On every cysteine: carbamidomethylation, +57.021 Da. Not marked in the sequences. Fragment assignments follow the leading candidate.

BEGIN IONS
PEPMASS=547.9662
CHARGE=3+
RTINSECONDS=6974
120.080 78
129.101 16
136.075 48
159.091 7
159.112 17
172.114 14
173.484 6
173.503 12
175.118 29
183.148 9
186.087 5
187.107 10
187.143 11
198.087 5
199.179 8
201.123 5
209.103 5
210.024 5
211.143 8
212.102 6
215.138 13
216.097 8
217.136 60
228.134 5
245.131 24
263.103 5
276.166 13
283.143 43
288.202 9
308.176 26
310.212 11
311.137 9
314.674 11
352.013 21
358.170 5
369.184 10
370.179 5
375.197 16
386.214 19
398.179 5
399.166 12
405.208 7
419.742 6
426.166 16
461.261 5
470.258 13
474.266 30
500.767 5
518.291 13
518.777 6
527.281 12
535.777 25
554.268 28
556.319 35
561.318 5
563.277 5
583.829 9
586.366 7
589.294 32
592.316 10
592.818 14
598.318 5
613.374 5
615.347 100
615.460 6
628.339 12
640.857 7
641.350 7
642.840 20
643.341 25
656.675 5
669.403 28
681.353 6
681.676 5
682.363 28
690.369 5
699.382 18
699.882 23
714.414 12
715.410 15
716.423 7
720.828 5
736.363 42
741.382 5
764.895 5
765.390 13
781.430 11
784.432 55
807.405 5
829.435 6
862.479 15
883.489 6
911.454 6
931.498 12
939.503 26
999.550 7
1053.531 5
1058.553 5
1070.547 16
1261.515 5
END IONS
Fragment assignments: y1 (175.118), y5 (554.268), y6 (682.363), y7 (781.430), y9 (939.503), y9^2 (470.258), y10 (1070.547), y10^2 (535.777), y11^2 (592.316), y12^2 (642.840), y13^2 (699.382), b2 (245.131), y13-H2O^2 (690.369), a2 (217.136), y11^2 isotope (592.818), y12^2 isotope (643.341), y13^2 isotope (699.882)
ID: MLITIMGTVKPN(-17.03)ANR
Reliability: 0.35
Alternatives: MLITIMGTVKPNAN(-17.03)R (prob. 0.35)
The site of the modification is ambiguous.
Neutral mass: 1640.877 Da

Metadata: Sample origin: Mus musculus. Protein cleavage by trypsin. Measured on Orbitrap Fusion Lumos (HCD).